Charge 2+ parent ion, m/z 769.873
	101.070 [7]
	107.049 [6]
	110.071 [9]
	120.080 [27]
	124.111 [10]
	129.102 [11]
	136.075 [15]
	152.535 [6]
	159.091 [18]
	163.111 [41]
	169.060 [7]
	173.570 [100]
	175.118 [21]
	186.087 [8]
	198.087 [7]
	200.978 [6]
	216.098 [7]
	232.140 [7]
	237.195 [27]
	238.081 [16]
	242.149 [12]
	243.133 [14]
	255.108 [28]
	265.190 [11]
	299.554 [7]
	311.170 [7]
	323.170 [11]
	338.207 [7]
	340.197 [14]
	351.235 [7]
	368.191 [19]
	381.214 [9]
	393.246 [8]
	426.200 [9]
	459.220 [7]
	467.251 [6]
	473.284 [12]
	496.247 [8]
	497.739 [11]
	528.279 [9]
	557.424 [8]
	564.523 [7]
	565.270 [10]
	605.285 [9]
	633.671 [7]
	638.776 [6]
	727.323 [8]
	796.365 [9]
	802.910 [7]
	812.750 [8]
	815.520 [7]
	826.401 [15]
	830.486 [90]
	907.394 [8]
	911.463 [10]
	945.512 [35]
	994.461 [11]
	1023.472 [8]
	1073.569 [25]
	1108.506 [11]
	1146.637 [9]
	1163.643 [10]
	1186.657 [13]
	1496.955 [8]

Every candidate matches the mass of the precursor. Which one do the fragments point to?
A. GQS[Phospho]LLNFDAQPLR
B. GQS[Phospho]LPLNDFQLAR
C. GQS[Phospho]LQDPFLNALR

The answer is C, GQS[Phospho]LQDPFLNALR. Number of matched b and y ions: 4 for A, 4 for B and 7 for C.

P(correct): 99%
Marked peaks: y_1 +R 175.118 | y_4 +NAL 473.284 | y_7 +PFL 830.486 | y_8 +D 945.512 | y_9 +Q 1073.569 | y_10 +L 1186.657 | b_2 +GQ 186.087 | y_9-H2O(2+) 528.279 | b_2-NH3 169.060 | b_3-H3PO4 255.108 | b_4-H3PO4 368.191 | b_5-H3PO4 496.247 | immonium Q 101.070 | immonium F 120.080